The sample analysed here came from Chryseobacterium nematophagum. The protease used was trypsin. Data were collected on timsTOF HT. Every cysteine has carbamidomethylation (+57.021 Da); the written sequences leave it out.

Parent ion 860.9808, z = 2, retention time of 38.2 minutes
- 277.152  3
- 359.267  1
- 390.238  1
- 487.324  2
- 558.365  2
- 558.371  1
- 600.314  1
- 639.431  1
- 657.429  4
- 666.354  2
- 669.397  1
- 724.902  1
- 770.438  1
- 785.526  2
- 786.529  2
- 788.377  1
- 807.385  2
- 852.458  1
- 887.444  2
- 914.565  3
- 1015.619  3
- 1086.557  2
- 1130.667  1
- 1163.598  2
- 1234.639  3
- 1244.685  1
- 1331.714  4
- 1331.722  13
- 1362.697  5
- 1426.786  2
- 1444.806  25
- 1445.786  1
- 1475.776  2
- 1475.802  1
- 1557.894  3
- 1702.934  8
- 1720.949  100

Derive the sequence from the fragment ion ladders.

Neutral mass 1719.947 Da (precursor m/z 860.9808, 2+).

y series from the C-terminal end, starting value H2O + H+ (19.018):
y? 359.267: +340.249 = an unassigned stretch
y? 487.324: +128.057 = Q
y? 558.365: +71.041 = A
y? 657.429: +99.064 = V
y? 785.526: +128.097 = K
y? 914.565: +129.039 = perhaps E
y? 1015.619: +101.054 = T
y? 1244.685: +229.066 = possibly D + N (order not shown)
y? 1331.714: +87.029 = S
y? 1444.806: +113.092 = L/I
y? 1557.894: +113.088 = L/I
Gap from the last y ion to MH+: 163.06 = Y

b ladder from the N-terminus, baseline proton = 1.007:
b2 277.152: +276.145 = possibly L/I + Y (order not shown)
b3 390.238: +113.086 = L/I
b? 807.385: +417.147 = an unassigned stretch
b? 1163.598: +356.213 = an unassigned stretch
b? 1234.639: +71.041 = A
b? 1362.697: +128.058 = Q
b? 1475.776: +113.079 = L/I
Subtract the last b ion from the whole peptide (MH+, less water): 227.17 = possibly K + V (order not shown)

These singly charged ions give only part of the sequence: YLLS<gap 229.066>T<gap 129.039>KVAQL<gap 227.17>. Each L may be isoleucine.

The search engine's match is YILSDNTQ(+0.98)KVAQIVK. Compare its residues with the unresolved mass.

229.066: DN, 229.070 by calculation
129.039: Q(+0.98), 129.043 by calculation
227.17: VK, 227.163 by calculation
The peptide's calculated mass is 1719.941 Da.

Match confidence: 99%
Peaks accounted for:
b2: 277.15
y3: 359.27
b3: 390.24
y4: 487.32
y5: 558.37
y6: 657.43
y12++: 666.35
y14-H2O++: 770.44
y7: 785.53
b7: 807.39
precursor-NH3++: 852.46
y8: 914.57
y9: 1015.62
b10: 1163.60
b11: 1234.64
y11: 1244.69
y12: 1331.71
b12: 1362.70
y13-H2O: 1426.79
y13: 1444.81
b13: 1475.78
y14: 1557.89
precursor: 1720.95